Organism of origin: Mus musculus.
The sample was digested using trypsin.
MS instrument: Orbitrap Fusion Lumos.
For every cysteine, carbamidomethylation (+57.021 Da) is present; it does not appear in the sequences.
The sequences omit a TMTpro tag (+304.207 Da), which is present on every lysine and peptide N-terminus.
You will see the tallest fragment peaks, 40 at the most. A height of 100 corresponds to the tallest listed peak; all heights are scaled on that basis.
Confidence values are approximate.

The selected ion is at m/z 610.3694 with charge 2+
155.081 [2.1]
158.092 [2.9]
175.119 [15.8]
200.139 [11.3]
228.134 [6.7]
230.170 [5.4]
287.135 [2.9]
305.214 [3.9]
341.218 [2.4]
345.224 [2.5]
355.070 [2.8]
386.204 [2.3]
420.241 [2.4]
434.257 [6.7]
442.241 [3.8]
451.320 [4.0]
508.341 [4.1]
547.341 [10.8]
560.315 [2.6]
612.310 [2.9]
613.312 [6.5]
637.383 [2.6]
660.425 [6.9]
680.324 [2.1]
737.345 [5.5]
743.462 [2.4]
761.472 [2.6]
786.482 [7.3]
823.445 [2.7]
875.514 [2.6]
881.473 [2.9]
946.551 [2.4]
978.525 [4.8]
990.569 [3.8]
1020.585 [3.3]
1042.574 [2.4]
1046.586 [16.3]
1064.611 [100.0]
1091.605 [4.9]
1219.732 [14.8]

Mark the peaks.
y(1) 175.119, y(3) 345.224, y(5) 560.315, y(7) 786.482, b(1) 434.257, b(2) 547.341, b(3) 660.425, b(4) 761.472, b(5) 875.514, b(6) 946.551, y(1)-NH3 158.092, y(4)-NH3 442.241, b(4)-H2O 743.462, precursor 1219.732, internal TNA 287.135, internal TNAV 386.204, cleaved tag 305.214

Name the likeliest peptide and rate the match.
EIITNAVR (confidence 99%)